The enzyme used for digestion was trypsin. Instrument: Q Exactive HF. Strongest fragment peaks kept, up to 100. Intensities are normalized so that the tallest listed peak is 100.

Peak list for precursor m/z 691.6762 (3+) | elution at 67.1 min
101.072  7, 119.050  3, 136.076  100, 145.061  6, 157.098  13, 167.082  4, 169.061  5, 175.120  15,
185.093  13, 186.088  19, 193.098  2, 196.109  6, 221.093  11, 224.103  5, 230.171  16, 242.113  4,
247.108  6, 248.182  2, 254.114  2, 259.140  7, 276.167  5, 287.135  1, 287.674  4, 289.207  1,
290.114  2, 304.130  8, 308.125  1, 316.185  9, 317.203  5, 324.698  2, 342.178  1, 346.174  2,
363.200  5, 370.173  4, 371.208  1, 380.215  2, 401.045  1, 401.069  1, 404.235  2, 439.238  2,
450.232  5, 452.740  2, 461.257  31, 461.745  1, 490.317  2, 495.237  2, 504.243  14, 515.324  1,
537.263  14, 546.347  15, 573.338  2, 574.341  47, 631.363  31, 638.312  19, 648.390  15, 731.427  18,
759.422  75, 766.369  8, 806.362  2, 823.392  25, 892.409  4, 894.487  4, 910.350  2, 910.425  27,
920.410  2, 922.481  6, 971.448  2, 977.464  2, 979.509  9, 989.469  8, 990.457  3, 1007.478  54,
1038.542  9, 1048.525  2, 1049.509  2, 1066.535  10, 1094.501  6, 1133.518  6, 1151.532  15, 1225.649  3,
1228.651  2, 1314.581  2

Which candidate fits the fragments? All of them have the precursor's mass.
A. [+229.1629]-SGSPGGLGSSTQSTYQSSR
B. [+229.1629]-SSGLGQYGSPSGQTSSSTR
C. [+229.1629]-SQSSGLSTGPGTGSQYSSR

B: [+229.1629]-SSGLGQYGSPSGQTSSSTR. How many b and y ions does each candidate match? 3 for A, 22 for B and 2 for C.

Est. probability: 0.99
Peak annotations: immonium Y 136.076, b6+ 759.422, y10+ 1007.478, b4+ 574.341, b5+ 631.363, b3+ 461.257, y9+ 910.425, y8+ 823.392, y6+ 638.312, internal GQ 186.088, a6+ 731.427, whole tag 230.171, a4+ 546.347, y12+ 1151.532, y1+ 175.120, y5+ 537.263, y10++ 504.243, internal SP 185.093, internal SP-CO 157.098, internal YG 221.093, b9+ 1066.535, b8+ 979.509, a9+ 1038.542, y10-H2O+ 989.469, y7+ 766.369, y2-NH3+ 259.140, immonium Q 101.072, y11+ 1094.501, b7+ 922.481, internal SG 145.061, y12-H2O+ 1133.518, b1+ 317.203, y3+ 363.200, y2+ 276.167, y4+ 450.232, internal GSP-H2O 224.103, internal GSP 242.113, a7+ 894.487, y9-H2O+ 892.409, internal SP-H2O 167.082, internal PSGQ 370.173, y10-NH3+ 990.457, b2+ 404.235, y8-NH3+ 806.362, b9-H2O+ 1048.525, y10-H2O++ 495.237, y3-NH3+ 346.174, internal YGS-H2O 290.114, internal YG-CO 193.098, b9-NH3+ 1049.509, internal GQT 287.135, a1+ 289.207, internal YGS 308.125